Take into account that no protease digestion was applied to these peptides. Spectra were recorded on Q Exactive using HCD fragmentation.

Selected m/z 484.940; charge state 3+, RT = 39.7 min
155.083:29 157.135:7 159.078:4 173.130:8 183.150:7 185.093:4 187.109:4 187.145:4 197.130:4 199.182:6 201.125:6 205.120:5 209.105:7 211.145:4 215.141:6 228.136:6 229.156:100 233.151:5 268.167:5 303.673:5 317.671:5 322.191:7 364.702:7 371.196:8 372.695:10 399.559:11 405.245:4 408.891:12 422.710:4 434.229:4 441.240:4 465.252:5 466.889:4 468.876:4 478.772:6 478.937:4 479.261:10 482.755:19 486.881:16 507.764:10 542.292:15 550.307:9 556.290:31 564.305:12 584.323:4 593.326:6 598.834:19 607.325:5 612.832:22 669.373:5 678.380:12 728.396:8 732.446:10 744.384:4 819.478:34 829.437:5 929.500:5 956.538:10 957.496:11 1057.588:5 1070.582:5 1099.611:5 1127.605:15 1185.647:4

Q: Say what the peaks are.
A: y2 +PL = 229.156, y6 = 732.446, y7 +S = 819.478, y8 +H = 956.538, y8++ = 478.772, y9 +T = 1057.588, y11 +GA = 1185.647, y11++ = 593.326, y13++ +GI = 678.380, b2 +PG = 155.083, b3 +I = 268.167, b7++ = 317.671, b10++ +SSR = 482.755, b11++ +F = 556.290, b12++ +I = 612.832, y2-H2O = 211.145, y11-H2O++ = 584.323, y13-H2O++ = 669.373, precursor-H2O+++ = 478.937, precursor-NH3+++ = 479.261, internal GIG = 228.136

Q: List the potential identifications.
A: PGIGATHSSRFIPL (secure)